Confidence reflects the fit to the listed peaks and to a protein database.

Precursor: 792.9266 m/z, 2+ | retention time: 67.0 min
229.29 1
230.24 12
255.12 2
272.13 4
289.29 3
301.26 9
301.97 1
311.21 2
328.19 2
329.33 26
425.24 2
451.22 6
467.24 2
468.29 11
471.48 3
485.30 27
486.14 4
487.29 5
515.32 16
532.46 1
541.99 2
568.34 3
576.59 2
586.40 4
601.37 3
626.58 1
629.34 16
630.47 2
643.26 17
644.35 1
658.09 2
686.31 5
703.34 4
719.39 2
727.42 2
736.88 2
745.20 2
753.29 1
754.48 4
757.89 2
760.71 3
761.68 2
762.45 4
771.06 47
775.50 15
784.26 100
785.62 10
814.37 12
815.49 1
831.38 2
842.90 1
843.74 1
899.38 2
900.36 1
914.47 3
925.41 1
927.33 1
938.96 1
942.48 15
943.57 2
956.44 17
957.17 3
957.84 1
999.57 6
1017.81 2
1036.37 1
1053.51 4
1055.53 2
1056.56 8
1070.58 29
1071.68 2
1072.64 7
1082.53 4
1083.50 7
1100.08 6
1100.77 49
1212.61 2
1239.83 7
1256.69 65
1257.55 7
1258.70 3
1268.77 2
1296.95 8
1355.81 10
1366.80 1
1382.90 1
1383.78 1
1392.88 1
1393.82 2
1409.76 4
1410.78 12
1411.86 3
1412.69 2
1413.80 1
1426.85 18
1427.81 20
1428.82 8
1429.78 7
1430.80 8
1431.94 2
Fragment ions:
289.29  y2 +NR
485.30  y4 +PV
586.40  y5 +T
643.26  y6 +G
771.06  y7 +Q
956.44  y9 +GQ
1070.58  y10 +N
1256.69  y11 +W
329.33  b1 +[TMT6plex]-V
515.32  b2 +W
629.34  b3 +N
686.31  b4 +G
814.37  b5 +Q
942.48  b6 +Q
999.57  b7 +G
1100.77  b8 +T
1296.95  b10 +PV
1410.78  b11 +N
272.13  y2-NH3
468.29  y4-NH3
568.34  y5-H2O
754.48  y7-NH3
1053.51  y10-NH3
1082.53  b8-H2O
1083.50  b8-NH3
301.26  a1
487.29  a2
601.37  a3
914.47  a6
1072.64  a8
784.26  precursor-H2O++
486.14  y4 isotope
630.47  b3 isotope
644.35  y6 isotope
815.49  b5 isotope
943.57  b6 isotope
1071.68  y10 isotope
1257.55  y11 isotope
1411.86  b11 isotope
Suggested sequence: [TMT6plex]-VWNGQQGTPVNR
Chance of being right: 99%
Modifications: a TMT 6/10/11-plex tag on the N-terminus
Molecular formula: C66[13C]4H110N21[15N]O20
Calculated monoisotopic mass: 1583.8371 Da
Precursor mass error: +1.0 ppm
Explained intensity: 72%
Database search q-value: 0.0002
Protein match: Uncharacterized protein (PAPYR_6715, A0ABQ8UEH8)
Measured neutral mass: 1583.839 Da
Order not fixed by the main ion series: P9-V10

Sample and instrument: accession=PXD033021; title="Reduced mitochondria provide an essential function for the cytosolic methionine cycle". organism=Paratrimastix pyriformis. The sample: material: cells; tmt channels: differential centrifugation subcellular fractions (LOPIT). Protein digestion was performed with trypsin. The peptide ions were fragmented by CID; the mass spectrometer was Orbitrap Fusion. MS2 resolution: low (0.5 m/z tolerance).